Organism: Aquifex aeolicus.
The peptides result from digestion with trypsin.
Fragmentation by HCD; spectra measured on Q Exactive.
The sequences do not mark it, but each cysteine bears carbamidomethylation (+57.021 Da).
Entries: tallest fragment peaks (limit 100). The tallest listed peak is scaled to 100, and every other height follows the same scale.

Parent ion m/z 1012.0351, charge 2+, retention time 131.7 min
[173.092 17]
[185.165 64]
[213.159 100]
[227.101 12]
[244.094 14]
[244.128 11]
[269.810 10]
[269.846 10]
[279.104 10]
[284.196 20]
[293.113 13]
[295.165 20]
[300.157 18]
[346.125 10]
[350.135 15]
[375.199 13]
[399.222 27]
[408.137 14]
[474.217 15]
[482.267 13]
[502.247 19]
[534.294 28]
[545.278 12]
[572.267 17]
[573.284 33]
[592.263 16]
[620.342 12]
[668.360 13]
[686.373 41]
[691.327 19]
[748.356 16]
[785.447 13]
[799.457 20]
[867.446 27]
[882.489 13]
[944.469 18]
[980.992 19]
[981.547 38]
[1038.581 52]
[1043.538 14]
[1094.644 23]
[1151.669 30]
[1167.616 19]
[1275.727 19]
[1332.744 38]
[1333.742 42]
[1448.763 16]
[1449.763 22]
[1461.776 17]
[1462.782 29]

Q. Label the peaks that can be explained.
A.
- y2+, 295.165
- y7+, 867.446
- y11+, 1275.727
- y12+, 1332.744
- y13+, 1461.776
- b2+, 213.159
- b3+, 284.196
- b4+, 399.222
- b6+, 691.327
- b7+, 748.356
- b9+, 944.469
- b10+, 1043.538
- a2+, 185.165
- internal LAD, 300.157
- internal TED, 346.125
- internal ADY, 350.135
- internal DYE, 408.137
- internal TEDK, 474.217
- y12+ iso1, 1333.742
- y13+ iso1, 1462.782

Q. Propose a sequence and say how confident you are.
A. VLADYEGPVVITEDKVIY
ID confidence: 99%
Next best: none close

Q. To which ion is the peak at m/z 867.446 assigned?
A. m/z 867.446, ion y7+, the last 7 residues (TEDKVIY), charge 1+.

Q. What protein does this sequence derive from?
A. Uncharacterized protein aq_545 (aq_545, O66822), residues 165 to 182.

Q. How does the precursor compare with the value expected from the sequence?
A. Theoretical m/z = 1012.0353, thus error = -0.2 ppm.